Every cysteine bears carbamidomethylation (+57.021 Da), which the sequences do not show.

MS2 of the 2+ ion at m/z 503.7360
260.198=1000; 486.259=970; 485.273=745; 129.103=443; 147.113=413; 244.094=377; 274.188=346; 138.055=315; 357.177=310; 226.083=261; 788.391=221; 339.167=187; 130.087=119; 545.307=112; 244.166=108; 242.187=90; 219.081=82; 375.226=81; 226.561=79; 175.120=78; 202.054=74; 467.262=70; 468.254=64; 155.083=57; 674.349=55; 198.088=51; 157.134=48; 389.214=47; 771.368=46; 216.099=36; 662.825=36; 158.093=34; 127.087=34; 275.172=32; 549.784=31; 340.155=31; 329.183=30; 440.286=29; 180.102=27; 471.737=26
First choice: AM[+15.9949]NEGVDVR (fairly high, 90%)
Calculated mass: 1005.4549 Da | Matched intensity: 15% | Bonds covered: 6 of 8 | Taxon: Fervidobacterium pennivorans | Measured neutral mass: 1005.457 Da | Order not fixed by the main ion series: A1-M2, G5-V6
Explained peaks:
* 155.083 = b2-CH4SO+
* 158.093 = y1-NH3+
* 175.120 = y1+
* 219.081 = b2+
* 274.188 = y2+
* 389.214 = y3+
* 471.737 = p-CH4SO++
* 545.307 = y5+
* 674.349 = y6+
* 771.368 = y7-NH3+
* 788.391 = y7+

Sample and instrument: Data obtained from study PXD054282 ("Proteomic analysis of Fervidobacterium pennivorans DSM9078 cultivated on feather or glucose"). Source organism: Fervidobacterium pennivorans DSM 9078. Experimental condition: strain: DSM 9078; genome: CP003260. Digestion was done with trypsin. For these measurements the instrument was Orbitrap Exploris 480.